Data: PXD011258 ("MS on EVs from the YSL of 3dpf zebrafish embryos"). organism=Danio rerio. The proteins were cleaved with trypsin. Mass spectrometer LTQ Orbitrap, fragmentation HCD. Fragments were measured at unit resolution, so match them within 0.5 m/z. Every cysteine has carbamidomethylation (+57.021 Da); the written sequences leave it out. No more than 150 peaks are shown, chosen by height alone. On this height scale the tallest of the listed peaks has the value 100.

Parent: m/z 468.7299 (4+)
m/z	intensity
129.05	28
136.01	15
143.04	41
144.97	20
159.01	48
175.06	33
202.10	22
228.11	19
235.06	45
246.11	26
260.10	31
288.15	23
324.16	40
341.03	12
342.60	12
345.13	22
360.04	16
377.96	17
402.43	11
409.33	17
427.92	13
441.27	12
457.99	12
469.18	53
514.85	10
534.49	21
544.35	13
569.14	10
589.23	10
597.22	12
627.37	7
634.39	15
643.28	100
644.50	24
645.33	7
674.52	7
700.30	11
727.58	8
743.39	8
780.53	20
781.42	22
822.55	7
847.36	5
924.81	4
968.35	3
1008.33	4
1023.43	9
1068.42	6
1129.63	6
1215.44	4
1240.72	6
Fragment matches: y(1) +R 175.06 | y(2) +A 246.11 | y(3) +Y 409.33 | y(5) +PH 643.28 | y(6) +H 780.53 | y(8)^2+ +TW 534.49 | b(2) +TW 288.15 | b(3) +G 345.13 | y(2)-H2O 228.11 | y(10)-H2O^2+ 634.39 | a(2) 260.10 | imm(Y) 136.01 | imm(W) 159.01
First choice: TWGIEAFTWHPHYAR
How sure: 0.99
Mods: none
Molecular formula: C90H118N24O21
Mass error: +0.1 ppm
Explained intensity: 41%
Cleavages seen: 8 of 14
Precursor neutral mass: 1870.890 Da